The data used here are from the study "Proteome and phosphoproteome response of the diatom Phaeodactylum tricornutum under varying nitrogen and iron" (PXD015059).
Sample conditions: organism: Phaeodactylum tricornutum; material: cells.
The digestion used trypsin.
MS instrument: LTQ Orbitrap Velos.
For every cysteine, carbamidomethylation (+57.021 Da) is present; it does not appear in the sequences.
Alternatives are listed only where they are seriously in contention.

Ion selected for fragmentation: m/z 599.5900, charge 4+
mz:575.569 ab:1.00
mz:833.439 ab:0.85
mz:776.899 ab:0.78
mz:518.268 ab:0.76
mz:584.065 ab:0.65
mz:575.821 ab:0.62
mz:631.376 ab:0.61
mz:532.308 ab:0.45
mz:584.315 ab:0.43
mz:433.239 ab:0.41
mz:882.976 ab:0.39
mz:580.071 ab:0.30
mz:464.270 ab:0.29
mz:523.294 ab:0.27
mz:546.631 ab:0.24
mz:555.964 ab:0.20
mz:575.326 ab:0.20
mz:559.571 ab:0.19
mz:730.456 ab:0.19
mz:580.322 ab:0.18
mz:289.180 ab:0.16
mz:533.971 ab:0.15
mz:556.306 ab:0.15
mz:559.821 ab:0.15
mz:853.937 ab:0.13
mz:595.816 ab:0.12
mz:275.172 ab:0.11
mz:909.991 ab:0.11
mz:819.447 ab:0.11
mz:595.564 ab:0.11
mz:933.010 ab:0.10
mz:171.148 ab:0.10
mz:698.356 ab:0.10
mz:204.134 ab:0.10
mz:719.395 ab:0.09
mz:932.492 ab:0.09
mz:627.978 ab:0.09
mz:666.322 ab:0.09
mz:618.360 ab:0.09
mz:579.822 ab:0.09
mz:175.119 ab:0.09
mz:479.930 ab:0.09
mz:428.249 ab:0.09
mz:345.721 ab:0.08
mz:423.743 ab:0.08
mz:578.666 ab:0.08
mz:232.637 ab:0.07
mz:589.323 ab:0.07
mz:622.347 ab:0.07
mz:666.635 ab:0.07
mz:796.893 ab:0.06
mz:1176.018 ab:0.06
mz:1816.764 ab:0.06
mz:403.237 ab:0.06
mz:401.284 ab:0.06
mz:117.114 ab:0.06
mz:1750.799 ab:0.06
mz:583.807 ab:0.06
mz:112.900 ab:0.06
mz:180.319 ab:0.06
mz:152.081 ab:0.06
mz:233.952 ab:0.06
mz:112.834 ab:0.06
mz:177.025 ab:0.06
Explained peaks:
| m/z | ion |
|---|---|
| 204.134 | y2 +GK |
| 275.172 | y3 +A |
| 433.239 | y5 +SA |
| 532.308 | y6 +V |
| 631.376 | y7 +V |
| 730.456 | y8 +V |
| 796.893 | y16^2 |
| 909.991 | y18^2 +LL |
| 464.270 | b4 |
| 232.637 | b4^2 |
| 289.180 | b5^2 +I |
| 345.721 | b6^2 +L |
| 618.360 | b11^2 |
| 719.395 | b13^2 +SD |
| 479.930 | b13^3 |
| 776.899 | b14^2 +D |
| 518.268 | b14^3 |
| 833.439 | b15^2 +L |
| 555.964 | b15^3 |
| 882.976 | b16^2 +V |
Peptide: RVAHILLTHGHSDDLVVVSAAGK (0.90)
Calculated mass: 2394.3132 Da; Mass error: +7.4 ppm; Bonds covered: 13 of 22; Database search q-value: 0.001; Residues whose order the peaks leave open: R1-H4, T8-H11, S12-D13, S19-A20, G22-K23